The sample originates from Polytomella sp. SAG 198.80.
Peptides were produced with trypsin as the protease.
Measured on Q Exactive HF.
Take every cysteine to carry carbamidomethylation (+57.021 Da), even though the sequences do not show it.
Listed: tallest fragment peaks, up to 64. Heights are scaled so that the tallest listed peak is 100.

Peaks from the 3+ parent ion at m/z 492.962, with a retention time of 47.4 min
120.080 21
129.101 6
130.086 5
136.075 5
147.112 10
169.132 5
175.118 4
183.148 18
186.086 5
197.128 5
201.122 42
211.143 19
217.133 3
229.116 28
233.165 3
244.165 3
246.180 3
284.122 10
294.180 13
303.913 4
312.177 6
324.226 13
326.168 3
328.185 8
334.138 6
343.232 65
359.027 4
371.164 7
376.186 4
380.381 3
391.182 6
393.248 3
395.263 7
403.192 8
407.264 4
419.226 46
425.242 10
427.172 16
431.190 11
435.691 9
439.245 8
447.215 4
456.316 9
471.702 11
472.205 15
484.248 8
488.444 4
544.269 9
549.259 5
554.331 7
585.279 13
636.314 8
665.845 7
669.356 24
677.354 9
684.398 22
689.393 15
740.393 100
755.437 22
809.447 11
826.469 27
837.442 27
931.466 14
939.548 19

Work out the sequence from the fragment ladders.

The precursor at m/z 492.962 with charge 3+ has a neutral mass of 1475.864 Da.

y series from the C-terminal end, starting value H2O + H+ (19.018):
y1 147.112: +128.094 = K
y2 246.180: +99.068 = V
y3 343.232: +97.052 = P
y4 456.316: +113.084 = L/I
y6 684.398: +228.082 = possibly M + P, or N + N (order not shown)
y7 755.437: +71.039 = A
y8 826.469: +71.032 = A
y9 939.548: +113.079 = L/I
Going from the last y ion to the whole peptide (MH+): 537.32 = a gap that this step does not resolve

Stepping through the b ions from the N-terminus, beginning from a proton (1.007):
b2 229.116: +228.109 = possibly D + L/I, or E + V, or M + P (order not shown)
b3 328.185: +99.069 = V
b4 425.242: +97.057 = P

Across the two ladders, b 425.242 to the complement of y 939.548: 113.09 = L/I

These steps get as far as [228.109]VPLLAA[228.082]LPVK, leaving the gaps open. Any L could be I.

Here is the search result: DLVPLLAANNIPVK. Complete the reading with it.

- DL: calculated 228.111, observed 228.109
- NN: calculated 228.086, observed 228.082
Its calculated mass is 1475.871 Da, and the precursor gives 1475.864.

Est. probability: 99%
Identified fragments:
m/z 129.101: y1-H2O
m/z 130.086: y1-NH3
m/z 147.112: y1
m/z 201.122: a2
m/z 229.116: b2
m/z 246.180: y2
m/z 324.226: int. PLL
m/z 328.185: b3
m/z 343.232: y3
m/z 371.164: int. AANN
m/z 395.263: int. PLLA
m/z 425.242: b4
m/z 456.316: y4
m/z 684.398: y6
m/z 755.437: y7
m/z 809.447: y8-NH3
m/z 826.469: y8
m/z 939.548: y9
Probably co-isolated: FPADFLFK [z=2] - y2 294.180, y3 407.264, b4 431.190, y4 554.331, y5 669.356, y6 740.393, y7 837.442